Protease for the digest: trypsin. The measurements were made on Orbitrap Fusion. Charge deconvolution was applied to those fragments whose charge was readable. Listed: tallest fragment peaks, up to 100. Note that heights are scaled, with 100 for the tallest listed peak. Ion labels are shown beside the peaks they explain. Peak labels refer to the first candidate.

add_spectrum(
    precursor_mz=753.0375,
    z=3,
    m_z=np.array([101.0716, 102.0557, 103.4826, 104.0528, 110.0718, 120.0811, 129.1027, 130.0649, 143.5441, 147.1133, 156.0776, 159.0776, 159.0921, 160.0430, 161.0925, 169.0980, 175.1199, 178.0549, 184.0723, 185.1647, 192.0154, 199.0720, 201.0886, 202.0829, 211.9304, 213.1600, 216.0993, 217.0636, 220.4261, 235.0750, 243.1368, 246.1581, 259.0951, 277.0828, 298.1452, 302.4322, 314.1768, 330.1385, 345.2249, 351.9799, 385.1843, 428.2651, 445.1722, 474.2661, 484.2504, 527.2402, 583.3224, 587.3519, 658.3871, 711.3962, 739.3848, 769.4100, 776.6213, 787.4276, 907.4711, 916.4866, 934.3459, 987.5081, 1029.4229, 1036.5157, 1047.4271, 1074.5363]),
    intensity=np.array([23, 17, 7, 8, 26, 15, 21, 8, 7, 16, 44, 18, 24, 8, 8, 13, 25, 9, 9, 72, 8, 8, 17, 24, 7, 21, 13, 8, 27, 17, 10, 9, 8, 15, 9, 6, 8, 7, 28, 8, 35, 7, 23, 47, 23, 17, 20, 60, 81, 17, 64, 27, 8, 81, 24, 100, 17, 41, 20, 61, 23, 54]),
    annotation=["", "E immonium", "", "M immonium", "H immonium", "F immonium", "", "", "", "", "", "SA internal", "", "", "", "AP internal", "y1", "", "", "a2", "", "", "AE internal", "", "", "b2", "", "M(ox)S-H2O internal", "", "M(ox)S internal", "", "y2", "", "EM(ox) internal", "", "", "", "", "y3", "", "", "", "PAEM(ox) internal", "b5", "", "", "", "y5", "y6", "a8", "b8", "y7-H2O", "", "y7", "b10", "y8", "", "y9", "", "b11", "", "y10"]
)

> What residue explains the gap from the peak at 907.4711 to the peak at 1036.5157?
Gap 129.0446: glutamate (E), residue mass 129.0426.

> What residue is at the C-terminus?
That is arginine (R).

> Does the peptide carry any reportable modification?
Yes, the peptide is modified: oxidation on M12.

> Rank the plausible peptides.
VLGFGHGAPAEM(ox)SAEEALEVAR
Confidence in the match: high

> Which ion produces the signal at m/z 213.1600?
That's b2 at m/z 213.1600, in other words the first 2 residues (VL), charge 1+.

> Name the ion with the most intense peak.
You are looking at y8 at m/z 916.4866, which corresponds to the last 8 residues (EEALEVAR), charge 1+.